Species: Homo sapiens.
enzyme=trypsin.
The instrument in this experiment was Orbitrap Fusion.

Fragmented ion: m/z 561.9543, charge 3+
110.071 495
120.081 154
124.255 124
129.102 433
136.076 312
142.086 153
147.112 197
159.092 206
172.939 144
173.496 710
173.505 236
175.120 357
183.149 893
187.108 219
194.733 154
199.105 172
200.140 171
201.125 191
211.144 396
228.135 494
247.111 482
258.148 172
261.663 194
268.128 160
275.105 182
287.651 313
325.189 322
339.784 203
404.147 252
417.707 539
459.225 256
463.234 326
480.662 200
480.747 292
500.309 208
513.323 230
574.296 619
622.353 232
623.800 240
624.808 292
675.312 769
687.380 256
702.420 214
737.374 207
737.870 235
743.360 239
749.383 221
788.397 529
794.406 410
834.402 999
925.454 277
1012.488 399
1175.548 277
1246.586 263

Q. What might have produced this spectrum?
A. PLNIAYSHIYSSYR
Match confidence: very strong, 99%

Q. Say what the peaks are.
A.
183.149  a2
675.312  y5
788.397  y6
110.071  H immonium
1012.488  y8
211.144  b2
175.120  y1
463.234  y7++
325.189  b3
136.076  Y immonium
925.454  y7
1175.548  y9
1246.586  y10
623.800  y10++

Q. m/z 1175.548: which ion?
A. The ion y9 accounts for m/z 1175.548: the last 9 residues (YSHIYSSYR), charge 1+.

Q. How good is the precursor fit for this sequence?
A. The calculated m/z comes out at 561.9545, for an error of -0.3 ppm.